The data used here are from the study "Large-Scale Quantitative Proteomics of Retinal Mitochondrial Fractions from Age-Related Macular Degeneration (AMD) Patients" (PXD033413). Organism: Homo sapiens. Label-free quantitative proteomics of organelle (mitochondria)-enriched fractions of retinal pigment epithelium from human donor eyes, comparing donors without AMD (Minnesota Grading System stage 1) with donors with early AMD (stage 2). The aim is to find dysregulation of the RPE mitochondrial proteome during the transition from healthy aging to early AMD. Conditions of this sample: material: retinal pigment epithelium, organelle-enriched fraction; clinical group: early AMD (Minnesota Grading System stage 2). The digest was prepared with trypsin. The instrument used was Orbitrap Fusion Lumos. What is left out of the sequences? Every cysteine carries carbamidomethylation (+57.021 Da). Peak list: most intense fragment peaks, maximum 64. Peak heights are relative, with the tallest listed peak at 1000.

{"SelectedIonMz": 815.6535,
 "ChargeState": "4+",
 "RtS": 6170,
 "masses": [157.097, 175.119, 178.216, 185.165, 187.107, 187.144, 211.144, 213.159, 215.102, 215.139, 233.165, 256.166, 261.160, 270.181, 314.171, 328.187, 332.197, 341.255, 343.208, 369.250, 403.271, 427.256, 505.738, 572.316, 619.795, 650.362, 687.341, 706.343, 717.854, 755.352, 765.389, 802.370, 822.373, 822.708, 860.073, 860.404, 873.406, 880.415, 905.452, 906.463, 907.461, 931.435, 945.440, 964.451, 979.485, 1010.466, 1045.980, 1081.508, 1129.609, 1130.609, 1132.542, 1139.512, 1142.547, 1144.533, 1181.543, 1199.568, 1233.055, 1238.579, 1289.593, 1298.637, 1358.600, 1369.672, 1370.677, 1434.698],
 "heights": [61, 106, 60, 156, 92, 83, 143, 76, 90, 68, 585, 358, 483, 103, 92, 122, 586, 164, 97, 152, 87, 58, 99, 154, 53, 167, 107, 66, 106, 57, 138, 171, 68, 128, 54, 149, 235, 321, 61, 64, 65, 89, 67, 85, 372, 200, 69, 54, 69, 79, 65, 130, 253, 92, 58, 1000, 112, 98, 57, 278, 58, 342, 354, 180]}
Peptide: VGVIVDVLSDTASNHNGFPVVEHADDTQPAR
Posterior probability: 99%
Competing matches: none close
Elemental formula: C140H219N41O49; Theoretical neutral mass: 3258.5905 Da; Precursor error: -1.7 ppm; Bonds covered: 19 of 30; Organism: Homo sapiens; Precursor neutral mass: 3258.585 Da
Peak assignments:
175.119  y1
343.208  y3
572.316  y5
687.341  y6
802.370  y7
873.406  y8
1010.466  y9
505.738  y9²⁺
1139.512  y10
1238.579  y11
619.795  y11²⁺
1434.698  y13
717.854  y13²⁺
945.440  y17²⁺
1045.980  y19²⁺
1081.508  y20²⁺
1233.055  y23²⁺
822.373  y23³⁺
1289.593  y24²⁺
860.073  y24³⁺
931.435  y26³⁺
964.451  y27³⁺
157.097  b2
256.166  b3
369.250  b4
341.255  a4
270.181  int GVI
314.171  int VDV
328.187  int IVD
427.256  int VIVD
822.708  y23³⁺+i
860.404  y24³⁺+i